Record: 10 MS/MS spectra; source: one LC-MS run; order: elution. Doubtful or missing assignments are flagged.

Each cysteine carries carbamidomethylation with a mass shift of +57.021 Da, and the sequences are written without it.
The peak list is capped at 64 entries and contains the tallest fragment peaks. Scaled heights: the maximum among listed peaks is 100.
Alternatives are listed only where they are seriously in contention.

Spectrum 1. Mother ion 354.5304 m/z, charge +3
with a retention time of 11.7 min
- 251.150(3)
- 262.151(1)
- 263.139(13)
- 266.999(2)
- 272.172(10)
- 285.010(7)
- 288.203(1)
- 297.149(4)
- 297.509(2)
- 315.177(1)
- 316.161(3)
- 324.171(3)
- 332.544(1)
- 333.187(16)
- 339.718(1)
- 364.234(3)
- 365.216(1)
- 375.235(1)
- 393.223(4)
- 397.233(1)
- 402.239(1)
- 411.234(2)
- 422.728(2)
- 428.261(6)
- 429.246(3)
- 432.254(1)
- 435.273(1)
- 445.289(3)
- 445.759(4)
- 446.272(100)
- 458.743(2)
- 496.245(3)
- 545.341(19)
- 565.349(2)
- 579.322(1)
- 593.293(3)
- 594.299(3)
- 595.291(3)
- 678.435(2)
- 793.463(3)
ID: GNPDLYVKR
How sure: 0.90
Annotated peaks: 565.349 is y4; 678.435 is y5; 339.718 is y5++; 793.463 is y6; 397.233 is y6++; 445.759 is y7++; 297.509 is y7+++

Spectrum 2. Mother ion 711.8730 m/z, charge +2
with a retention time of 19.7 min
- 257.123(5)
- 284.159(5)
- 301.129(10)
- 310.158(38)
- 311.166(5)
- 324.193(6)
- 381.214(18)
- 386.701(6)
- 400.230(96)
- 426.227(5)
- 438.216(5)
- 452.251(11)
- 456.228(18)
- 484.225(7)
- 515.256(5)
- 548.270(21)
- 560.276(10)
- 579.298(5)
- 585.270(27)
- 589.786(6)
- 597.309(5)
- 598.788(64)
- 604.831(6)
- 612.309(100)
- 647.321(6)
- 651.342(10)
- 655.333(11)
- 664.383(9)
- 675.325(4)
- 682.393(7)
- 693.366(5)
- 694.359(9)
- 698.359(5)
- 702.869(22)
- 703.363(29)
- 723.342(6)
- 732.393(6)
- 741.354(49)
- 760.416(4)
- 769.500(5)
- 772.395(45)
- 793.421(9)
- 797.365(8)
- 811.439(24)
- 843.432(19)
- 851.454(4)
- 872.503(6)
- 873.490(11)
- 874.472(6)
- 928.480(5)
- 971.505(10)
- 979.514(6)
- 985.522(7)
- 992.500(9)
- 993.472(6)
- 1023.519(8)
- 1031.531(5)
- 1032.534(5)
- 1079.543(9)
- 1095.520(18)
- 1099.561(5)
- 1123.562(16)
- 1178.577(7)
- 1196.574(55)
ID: [-17.0265]-QVLGAQAPEAAATGR
How sure: 0.90
Annotated peaks: 772.395 is y8; 386.701 is y8++; 843.432 is y9; 324.193 is b3; 381.214 is b4; 452.251 is b5; 651.342 is b7; 702.869 is parent-H2O++; 703.363 is parent-NH3++

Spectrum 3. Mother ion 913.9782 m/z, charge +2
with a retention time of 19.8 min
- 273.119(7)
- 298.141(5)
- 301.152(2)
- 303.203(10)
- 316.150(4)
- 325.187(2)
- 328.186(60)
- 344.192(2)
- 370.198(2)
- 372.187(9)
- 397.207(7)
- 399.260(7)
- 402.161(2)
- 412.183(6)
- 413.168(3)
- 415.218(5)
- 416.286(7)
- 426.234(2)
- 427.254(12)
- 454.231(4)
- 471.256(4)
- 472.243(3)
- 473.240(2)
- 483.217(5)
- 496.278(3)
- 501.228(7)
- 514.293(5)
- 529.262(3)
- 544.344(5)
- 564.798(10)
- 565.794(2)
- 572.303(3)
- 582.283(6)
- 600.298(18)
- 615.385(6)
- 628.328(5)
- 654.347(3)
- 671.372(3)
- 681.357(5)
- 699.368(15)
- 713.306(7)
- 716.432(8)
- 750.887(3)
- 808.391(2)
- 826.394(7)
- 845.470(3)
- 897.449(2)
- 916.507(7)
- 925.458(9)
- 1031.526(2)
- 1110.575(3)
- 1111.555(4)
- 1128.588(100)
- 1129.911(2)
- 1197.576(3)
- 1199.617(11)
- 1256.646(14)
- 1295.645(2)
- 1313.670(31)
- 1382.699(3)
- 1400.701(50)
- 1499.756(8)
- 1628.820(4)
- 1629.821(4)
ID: VVEVSGGAPDAETAQLVGK
How sure: 0.99
Annotated peaks: 303.203 is y3; 416.286 is y4; 544.344 is y5; 615.385 is y6; 716.432 is y7; 845.470 is y8; 916.507 is y9; 1031.526 is y10; 1128.588 is y11; 564.798 is y11++; 1199.617 is y12; 1256.646 is y13; 1313.670 is y14; 1400.701 is y15; 1499.756 is y16; 1628.820 is y17; 328.186 is b3; 427.254 is b4; 514.293 is b5; 628.328 is b7; 699.368 is b8; 399.260 is y4-NH3; 1110.575 is y11-H2O; 1111.555 is y11-NH3; 1295.645 is y14-H2O; 1382.699 is y15-H2O; 496.278 is b5-H2O; 681.357 is b8-H2O; 671.372 is a8; 273.119 is int(SGGA); 298.141 is int(EVS-H2O); 301.152 is int(TAQ); 316.150 is int(EVS); 413.168 is int(PDAE); 415.218 is int(VEVS); 1629.821 is y17 13C

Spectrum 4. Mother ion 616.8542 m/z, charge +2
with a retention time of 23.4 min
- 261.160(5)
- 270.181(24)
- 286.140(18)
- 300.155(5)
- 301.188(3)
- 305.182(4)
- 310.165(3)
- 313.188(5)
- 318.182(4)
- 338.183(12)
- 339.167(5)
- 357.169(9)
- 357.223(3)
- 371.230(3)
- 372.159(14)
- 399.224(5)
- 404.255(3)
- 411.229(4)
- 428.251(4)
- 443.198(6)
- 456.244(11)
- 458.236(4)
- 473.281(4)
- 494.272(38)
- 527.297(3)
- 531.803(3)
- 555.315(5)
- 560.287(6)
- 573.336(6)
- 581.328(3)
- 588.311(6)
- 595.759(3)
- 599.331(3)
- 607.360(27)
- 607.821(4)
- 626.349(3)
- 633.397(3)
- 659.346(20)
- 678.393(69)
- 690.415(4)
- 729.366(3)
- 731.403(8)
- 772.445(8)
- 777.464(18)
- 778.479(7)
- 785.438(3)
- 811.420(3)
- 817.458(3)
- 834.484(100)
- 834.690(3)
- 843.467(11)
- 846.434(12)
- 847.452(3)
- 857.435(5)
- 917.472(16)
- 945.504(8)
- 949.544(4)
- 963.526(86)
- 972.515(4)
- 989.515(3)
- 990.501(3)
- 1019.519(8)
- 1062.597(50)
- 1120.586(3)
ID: AVVEGVALGVYR
How sure: 0.99
Annotated peaks: 338.183 is y2; 494.272 is y4; 607.360 is y5; 678.393 is y6; 777.464 is y7; 834.484 is y8; 963.526 is y9; 1062.597 is y10; 531.803 is y10++; 270.181 is b3; 399.224 is b4; 456.244 is b5; 555.315 is b6; 626.349 is b7; 817.458 is y8-NH3; 371.230 is a4; 428.251 is a5; 286.140 is int(VEG)

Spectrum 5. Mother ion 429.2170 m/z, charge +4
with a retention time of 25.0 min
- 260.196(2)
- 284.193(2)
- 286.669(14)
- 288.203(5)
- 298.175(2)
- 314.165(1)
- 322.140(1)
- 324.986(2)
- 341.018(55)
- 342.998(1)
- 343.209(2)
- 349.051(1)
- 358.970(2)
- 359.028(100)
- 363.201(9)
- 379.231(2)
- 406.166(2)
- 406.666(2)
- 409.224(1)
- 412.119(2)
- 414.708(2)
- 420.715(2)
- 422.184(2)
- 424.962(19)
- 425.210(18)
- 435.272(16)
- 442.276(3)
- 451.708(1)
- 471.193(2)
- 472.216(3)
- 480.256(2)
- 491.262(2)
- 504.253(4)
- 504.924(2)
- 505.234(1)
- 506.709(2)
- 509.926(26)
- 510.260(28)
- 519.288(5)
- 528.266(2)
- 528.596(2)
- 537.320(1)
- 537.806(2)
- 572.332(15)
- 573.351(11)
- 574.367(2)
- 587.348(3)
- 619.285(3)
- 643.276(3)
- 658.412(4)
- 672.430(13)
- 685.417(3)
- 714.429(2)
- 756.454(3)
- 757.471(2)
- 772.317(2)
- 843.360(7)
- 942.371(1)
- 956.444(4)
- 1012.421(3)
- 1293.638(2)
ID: WGGRENEEAIHFLR
How sure: 0.90
Annotated peaks: 288.203 is y2; 435.272 is y3; 572.332 is y4; 286.669 is y4++; 685.417 is y5; 343.209 is y5++; 756.454 is y6; 509.926 is y13+++; 406.666 is b7-NH3++; 471.193 is b8-NH3++; 1012.421 is b9-NH3; 506.709 is b9-NH3++; 424.962 is parent-NH3++++; 425.210 is parent-NH3++++ 13C; 510.260 is y13+++ 13C

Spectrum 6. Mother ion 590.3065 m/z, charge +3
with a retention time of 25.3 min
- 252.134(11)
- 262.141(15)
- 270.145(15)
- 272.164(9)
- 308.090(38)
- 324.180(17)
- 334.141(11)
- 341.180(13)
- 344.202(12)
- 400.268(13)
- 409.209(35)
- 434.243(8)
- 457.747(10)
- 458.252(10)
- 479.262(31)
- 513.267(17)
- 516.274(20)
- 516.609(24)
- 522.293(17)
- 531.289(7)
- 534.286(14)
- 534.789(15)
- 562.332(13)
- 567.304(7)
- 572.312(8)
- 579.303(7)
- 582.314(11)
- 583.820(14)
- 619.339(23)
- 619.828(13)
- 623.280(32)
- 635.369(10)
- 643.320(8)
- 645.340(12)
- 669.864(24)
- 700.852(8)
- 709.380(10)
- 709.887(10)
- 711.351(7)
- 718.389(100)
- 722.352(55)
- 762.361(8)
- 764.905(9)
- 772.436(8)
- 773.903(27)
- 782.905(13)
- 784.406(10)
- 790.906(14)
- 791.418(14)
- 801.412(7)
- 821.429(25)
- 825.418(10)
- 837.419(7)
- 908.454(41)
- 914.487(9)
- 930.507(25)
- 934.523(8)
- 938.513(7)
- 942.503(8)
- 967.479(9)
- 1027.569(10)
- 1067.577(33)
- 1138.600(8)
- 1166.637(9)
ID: GFEPTAVHSAHLLFDK
How sure: 0.50
Not ruled out: GFEPTAVHSAHLIFDK, probability 0.50
Leucine and isoleucine cannot be told apart here.
Annotated peaks, assuming the first: 262.141 is y2; 409.209 is y3; 522.293 is y4; 772.436 is y6; 930.507 is y8; 534.286 is y9++; 1166.637 is y10; 583.820 is y10++; 619.339 is y11++; 669.864 is y12++; 718.389 is y13++; 479.262 is y13+++; 782.905 is y14++; 334.141 is b3; 709.380 is y13-H2O++; 773.903 is y14-H2O++; 252.134 is int(PTA-H2O); 270.145 is int(PTA); 534.789 is y9++ 13C; 709.887 is y13-H2O++ 13C

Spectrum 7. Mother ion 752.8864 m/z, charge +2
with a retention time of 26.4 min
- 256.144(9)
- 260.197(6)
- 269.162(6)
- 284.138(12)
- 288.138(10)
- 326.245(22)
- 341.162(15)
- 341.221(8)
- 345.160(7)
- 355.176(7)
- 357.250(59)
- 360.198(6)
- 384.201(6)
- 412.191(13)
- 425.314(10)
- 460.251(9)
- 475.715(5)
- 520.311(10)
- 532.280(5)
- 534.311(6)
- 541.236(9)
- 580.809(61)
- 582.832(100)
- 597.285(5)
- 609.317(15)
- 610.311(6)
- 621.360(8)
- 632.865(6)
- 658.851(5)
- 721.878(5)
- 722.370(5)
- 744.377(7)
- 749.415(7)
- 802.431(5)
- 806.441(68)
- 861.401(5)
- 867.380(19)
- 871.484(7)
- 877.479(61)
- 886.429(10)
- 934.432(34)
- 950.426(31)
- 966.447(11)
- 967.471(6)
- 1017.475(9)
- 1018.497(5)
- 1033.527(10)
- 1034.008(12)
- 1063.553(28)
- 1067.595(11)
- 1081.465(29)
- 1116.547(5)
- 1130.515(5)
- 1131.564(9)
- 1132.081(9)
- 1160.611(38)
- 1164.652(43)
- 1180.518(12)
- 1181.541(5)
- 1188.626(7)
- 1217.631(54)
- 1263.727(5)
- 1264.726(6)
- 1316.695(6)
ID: GMVGPWAGQTYPLK
How sure: 0.99
Annotated peaks: 260.197 is y2; 357.250 is y3; 520.311 is y4; 621.360 is y5; 749.415 is y6; 806.441 is y7; 877.479 is y8; 1063.553 is y9; 532.280 is y9++; 1160.611 is y10; 580.809 is y10++; 1217.631 is y11; 609.317 is y11++; 1316.695 is y12; 658.851 is y12++; 288.138 is b3; 345.160 is b4; 867.380 is b9-NH3; 1130.515 is b11-H2O; 744.377 is parent-NH3++; 256.144 is int(PW-CO); 284.138 is int(PW); 341.162 is int(GPW); 355.176 is int(PWA)
Likely interfering peptide: LVLVMPESM[+15.9949]SVER [z=2] - 326.245 is b3; 425.314 is b4; 950.426 is y8; 1081.465 is y9

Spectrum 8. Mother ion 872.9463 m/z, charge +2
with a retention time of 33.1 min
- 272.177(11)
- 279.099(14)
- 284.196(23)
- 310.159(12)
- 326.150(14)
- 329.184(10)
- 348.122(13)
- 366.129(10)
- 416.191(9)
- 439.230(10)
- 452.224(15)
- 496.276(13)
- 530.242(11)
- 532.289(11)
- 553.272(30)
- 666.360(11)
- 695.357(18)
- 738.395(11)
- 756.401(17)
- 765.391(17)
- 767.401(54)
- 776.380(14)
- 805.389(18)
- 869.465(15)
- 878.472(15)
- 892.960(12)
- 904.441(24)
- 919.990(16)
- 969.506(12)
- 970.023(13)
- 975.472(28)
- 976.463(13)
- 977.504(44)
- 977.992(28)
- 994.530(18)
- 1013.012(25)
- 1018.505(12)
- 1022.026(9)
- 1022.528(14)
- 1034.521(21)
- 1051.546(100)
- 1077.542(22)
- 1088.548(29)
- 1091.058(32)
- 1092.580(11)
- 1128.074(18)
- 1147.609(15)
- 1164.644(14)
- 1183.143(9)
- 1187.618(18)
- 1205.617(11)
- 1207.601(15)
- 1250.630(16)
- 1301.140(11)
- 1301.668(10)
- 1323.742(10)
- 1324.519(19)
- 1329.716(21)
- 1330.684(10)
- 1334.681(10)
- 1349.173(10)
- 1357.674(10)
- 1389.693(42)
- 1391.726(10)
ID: EDVTLVLAQMQEAAAR
How sure: 0.90
Annotated peaks: 776.380 is y7; 904.441 is y8; 975.472 is y9; 1088.548 is y10; 1187.618 is y11; 969.506 is b9; 1357.674 is b12
Likely interfering peptide: MSAMENATSNATDMIGNLTLTYNR [z=3] - 452.224 is y3; 553.272 is y4; 666.360 is y5; 994.530 is y8; 1164.644 is y10; 1324.519 is b13

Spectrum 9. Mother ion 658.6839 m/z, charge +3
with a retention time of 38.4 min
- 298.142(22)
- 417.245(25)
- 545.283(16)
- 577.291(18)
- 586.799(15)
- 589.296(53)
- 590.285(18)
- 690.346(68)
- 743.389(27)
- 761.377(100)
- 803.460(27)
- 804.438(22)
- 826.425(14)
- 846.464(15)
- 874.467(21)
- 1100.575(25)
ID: LMLQLGFPEALATGDLER
How sure: 0.90
Annotated peaks: 417.245 is y3; 589.296 is y5; 690.346 is y6; 761.377 is y7; 874.467 is y8; 803.460 is b7; 1100.575 is b10; 577.291 is y11-H2O++; 298.142 is int(PEA)

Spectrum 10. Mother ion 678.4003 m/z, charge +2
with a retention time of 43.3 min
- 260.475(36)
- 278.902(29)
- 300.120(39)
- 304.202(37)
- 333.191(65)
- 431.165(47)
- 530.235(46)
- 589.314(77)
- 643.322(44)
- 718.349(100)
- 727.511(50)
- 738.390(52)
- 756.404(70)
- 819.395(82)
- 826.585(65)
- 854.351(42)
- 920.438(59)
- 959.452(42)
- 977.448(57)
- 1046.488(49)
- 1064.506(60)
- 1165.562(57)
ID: SPDMVVGLLAILK
How sure: 0.90
Annotated peaks: 727.511 is y7; 826.585 is y8; 300.120 is b3; 431.165 is b4; 530.235 is b5
Likely interfering peptide: INTQWLLTSGTTEANAWK [z=3] - 589.314 is y5; 643.322 is b5; 1064.506 is y10; 1165.562 is y11

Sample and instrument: This sample is of Myxococcus xanthus origin. The sample: material: cells; treatment: biotin 100 µM and cephalexin 35 µg/ml; time: 4 h; medium: 1% CTT liquid medium; extract: streptavidin enrichment of biotinylated proteins, on-bead tryptic digest. Digest: trypsin. These are HCD spectra acquired on Orbitrap Exploris 480.